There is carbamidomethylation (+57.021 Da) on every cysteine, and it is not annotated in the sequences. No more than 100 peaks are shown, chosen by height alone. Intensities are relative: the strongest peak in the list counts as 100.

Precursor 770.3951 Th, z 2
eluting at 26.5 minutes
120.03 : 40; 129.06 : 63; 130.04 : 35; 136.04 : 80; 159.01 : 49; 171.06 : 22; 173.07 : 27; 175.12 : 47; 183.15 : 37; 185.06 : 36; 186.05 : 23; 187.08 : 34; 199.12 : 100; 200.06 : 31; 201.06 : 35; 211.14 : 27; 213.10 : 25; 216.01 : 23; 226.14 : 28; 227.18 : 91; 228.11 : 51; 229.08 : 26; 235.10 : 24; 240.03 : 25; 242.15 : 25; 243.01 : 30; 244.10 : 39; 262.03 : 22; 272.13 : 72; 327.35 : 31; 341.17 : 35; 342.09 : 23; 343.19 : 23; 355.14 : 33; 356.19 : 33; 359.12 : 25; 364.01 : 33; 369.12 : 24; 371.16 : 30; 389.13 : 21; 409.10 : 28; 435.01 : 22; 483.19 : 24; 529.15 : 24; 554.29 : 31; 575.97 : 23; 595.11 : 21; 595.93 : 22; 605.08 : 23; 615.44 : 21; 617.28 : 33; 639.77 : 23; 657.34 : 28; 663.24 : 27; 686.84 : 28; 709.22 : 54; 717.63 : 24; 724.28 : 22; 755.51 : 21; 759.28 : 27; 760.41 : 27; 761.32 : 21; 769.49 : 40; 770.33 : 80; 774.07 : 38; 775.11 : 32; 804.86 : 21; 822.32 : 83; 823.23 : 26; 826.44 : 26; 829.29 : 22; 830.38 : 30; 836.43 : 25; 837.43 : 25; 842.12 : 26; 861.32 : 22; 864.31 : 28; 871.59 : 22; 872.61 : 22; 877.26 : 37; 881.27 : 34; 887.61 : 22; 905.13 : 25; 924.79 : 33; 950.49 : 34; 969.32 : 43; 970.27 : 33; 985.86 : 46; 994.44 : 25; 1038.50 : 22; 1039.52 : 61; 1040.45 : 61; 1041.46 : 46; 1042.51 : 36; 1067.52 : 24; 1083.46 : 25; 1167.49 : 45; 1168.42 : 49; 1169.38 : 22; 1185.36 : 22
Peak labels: 175.12: y1 | 409.10: y3 | 595.11: y5 | 709.22: y6 | 355.14: y6 2+ | 822.32: y7 | 969.32: y8 | 1083.46: y9 | 657.34: y11 2+ | 227.18: b2 | 356.19: b3 | 554.29: b5-NH3 | 199.12: a2 | 120.03: imm F | 136.04: imm Y | 823.23: y7 iso1 | 970.27: y8 iso1
ID: ILETNFLNADAYR
Assignment confidence: almost certain
Modifications: none
Chemical formula: C69H106N18O22
Mass error: +1.8 ppm
Intensity explained: 24%
Taxon: Drosophila melanogaster
Measured neutral mass: 1538.776 Da

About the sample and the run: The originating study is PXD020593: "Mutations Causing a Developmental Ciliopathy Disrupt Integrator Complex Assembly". The study's record names Drosophila melanogaster and Homo sapiens. Digestion was done with trypsin. Recorded on Orbitrap Fusion. Fragment m/z values are accurate only to about 0.5.